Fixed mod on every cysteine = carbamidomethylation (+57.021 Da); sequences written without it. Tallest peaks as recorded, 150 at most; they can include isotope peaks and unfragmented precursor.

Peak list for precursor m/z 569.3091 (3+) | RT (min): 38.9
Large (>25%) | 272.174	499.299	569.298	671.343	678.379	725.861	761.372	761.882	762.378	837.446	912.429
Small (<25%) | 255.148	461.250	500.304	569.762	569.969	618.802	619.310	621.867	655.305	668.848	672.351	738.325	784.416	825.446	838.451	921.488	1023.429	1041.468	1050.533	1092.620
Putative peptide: TVDLGQGPLFAEALFK (confidence 90%)
Mods: none | Elemental formula: C80H124N18O23 | Monoisotopic mass: 1704.9087 Da | Mass error: -1.9 ppm | Matched intensity: 16% | Bonds covered: 4 of 15 | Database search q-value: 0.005 | Neutral mass: 1704.905 Da
Assignments: 671.343 [b7]; 678.379 [y6]; 825.446 [y7]; 461.250 [y8-NH3 2+]; 672.351 [b7 M+1]; 1092.620 [y10]

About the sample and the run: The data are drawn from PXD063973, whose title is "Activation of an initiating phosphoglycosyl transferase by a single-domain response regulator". Derived from Myxococcus xanthus DK 1622. Sample conditions: strain: DK1622 background; material: cells. enzyme=trypsin. Instrument: Orbitrap Exploris 480; fragmentation: HCD.